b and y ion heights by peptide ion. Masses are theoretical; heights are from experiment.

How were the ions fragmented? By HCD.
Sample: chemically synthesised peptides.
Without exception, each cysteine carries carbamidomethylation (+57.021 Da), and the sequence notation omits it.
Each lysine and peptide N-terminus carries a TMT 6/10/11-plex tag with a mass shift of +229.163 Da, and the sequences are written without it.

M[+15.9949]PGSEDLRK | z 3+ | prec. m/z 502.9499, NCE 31
323.234: 100 <y(3) 2+>
376.276: 4 <y(1)>
377.206: 4 <b(1)>
380.748: 4 <y(4) 2+>
565.822: 8 <y(8) 2+>
747.354: 1 <b(5)>
862.381: 16 <b(6)>

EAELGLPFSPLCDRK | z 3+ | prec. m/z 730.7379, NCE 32
266.692: 7 <y(2) 2+>
359.213: 3 <b(1)>
376.276: 2 <y(1)>
430.250: 1 <b(2)>
509.289: 2 <y(6) 2+>
552.805: 1 <y(7) 2+>
559.292: 4 <b(3)>
672.377: 2 <b(4)>
674.866: 10 <y(9) 2+>
729.398: 6 <b(5)>
731.408: 100 <y(10) 2+>
759.919: 4 <y(11) 2+>
816.461: 3 <y(12) 2+>
842.482: 9 <b(6)>
880.982: 1 <y(13) 2+>
916.501: 4 <y(14) 2+>
1104.603: 1 <y(7)>
1348.724: 3 <y(9)>

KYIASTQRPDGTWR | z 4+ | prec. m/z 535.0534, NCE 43
175.119: 94 <y(1)>
260.137: 3 <y(4) 2+>
294.218: 28 <b(1) 2+>
361.198: 8 <y(2)>
366.177: 6 <y(6) 2+>
375.749: 42 <b(2) 2+>
432.291: 48 <b(3) 2+>
444.228: 4 <y(7) 2+>
462.246: 3 <y(3)>
467.810: 41 <b(4) 2+>
469.622: 6 <b(8) 3+>
511.326: 29 <b(5) 2+>
519.267: 100 <y(4)>
540.315: 25 <b(10) 3+>
559.323: 4 <b(11) 3+>
561.850: 10 <b(6) 2+>
587.428: 5 <b(1)>
593.005: 5 <b(12) 3+>
625.879: 13 <b(7) 2+>
634.294: 16 <y(5)>
637.815: 9 <y(11) 2+>
655.032: 3 <b(13) 3+>
694.357: 4 <y(12) 2+>
731.347: 45 <y(6)>
750.491: 3 <b(2)>
775.889: 5 <y(13) 2+>
934.613: 2 <b(4)>